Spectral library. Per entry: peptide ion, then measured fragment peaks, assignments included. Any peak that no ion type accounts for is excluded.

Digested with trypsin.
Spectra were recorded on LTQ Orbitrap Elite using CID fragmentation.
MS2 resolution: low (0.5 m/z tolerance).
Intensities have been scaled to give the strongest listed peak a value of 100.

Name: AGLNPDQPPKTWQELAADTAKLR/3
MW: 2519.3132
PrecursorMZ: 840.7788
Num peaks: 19
588.5 17 y5
589.4 7 y5 isotope
679.3 12 b7-NH3
696.4 11 b7
697.6 6 b7 isotope
703.5 12 y6
704.4 6 y6 isotope
717.6 13 b13 2+
722.8 40 y19 3+
760.7 43 y20 3+
774.5 17 y7
828.5 13 y8-NH3
890.5 13 b9
913.3 100 y16 2+
958.7 11 y9
977.4 13 y17 2+
1053.3 7 b20 2+
1083.4 96 y19 2+
1087.8 6 y10
Confidence: firm, 99%